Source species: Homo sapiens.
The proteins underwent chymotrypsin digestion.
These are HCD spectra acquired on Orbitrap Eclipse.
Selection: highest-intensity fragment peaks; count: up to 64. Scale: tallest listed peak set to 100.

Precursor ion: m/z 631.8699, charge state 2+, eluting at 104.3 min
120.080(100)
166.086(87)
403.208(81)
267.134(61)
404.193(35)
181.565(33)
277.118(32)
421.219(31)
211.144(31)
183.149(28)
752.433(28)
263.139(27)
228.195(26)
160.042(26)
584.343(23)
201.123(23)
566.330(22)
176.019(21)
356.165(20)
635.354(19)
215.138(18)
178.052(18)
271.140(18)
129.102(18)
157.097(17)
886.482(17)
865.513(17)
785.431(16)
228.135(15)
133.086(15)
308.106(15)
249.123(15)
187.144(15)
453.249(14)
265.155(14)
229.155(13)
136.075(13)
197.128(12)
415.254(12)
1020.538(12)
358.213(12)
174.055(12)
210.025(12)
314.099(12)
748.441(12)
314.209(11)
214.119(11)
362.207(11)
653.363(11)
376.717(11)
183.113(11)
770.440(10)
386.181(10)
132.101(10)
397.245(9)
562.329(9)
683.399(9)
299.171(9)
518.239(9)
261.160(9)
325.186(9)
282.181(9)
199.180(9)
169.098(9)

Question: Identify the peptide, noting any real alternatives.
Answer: VGAAATLVSLLTF - confident

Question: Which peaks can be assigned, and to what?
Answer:
- y(1)+, 166.09
- y(2)+, 267.13
- b(2)+, 157.10
- b(3)+, 228.14
- b(4)+, 299.17
- b(7)+, 584.34
- b(8)+, 683.40
- b(9)+, 770.44
- y(2)-H2O+, 249.12
- y(3)-H2O+, 362.21
- y(5)-H2O+, 562.33
- b(6)-H2O+, 453.25
- b(7)-H2O+, 566.33
- b(9)-H2O+, 752.43
- b(10)-H2O+, 865.51
- a(2)+, 129.10
- internal AAA, 214.12
- internal GAAA, 271.14
- internal TLV, 314.21
- internal SLLT, 415.25
- imm F, 120.08

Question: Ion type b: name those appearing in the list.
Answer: b2, b3, b4, b7, b8 and b9.